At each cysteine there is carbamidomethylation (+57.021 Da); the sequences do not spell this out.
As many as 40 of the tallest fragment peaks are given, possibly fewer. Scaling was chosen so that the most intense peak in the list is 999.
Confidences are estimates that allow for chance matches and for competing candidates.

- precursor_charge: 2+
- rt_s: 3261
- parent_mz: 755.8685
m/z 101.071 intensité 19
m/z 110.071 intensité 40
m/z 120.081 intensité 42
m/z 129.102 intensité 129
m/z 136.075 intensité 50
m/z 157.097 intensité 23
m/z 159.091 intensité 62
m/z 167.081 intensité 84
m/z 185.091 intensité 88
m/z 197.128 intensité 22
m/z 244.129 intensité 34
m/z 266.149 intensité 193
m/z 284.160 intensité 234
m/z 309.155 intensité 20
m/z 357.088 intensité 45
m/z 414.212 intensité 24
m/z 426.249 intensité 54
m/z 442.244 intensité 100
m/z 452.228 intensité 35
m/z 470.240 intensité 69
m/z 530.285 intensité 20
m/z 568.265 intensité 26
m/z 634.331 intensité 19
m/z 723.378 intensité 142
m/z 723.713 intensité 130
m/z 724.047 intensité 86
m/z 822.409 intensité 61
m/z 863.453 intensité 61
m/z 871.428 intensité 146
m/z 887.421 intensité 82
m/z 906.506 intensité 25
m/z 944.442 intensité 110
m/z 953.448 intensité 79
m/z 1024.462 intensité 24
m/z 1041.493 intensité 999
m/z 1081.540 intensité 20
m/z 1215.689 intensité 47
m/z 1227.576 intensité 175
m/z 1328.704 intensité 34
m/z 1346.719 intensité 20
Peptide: PSVWPGPCRPVVC 90%
Modified residues: only the fixed ones | Error: +0.2 ppm | Explained intensity: 63% | Backbone bonds with an ion: 5 of 12 | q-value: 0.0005 | Organism: Mus musculus | Residues the ladder does not order: P1-S2, P7-C13
Identified fragments: 1041.493 = y9; 284.160 = b3; 266.149 = b3-H2O; 1227.576 = y10; 944.442 = y8; 442.244 = a4; 185.091 = b2; 167.081 = b2-H2O; 887.421 = y7; 470.240 = b4; 159.091 = immonium W; 452.228 = b4-H2O; 568.265 = internal PGPCR; 1024.462 = y9-NH3; 157.097 = a2; 197.128 = internal PV

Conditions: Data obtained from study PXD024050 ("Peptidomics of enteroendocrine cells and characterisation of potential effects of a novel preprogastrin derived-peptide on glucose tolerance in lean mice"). The sample originates from Mus musculus. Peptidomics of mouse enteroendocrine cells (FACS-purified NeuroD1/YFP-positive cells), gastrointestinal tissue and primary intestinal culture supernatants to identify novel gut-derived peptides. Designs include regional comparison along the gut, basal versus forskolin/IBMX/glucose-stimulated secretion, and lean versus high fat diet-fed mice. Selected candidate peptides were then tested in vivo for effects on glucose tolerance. No enzymatic digestion preceded the measurement of these peptides. Recorded on Q Exactive.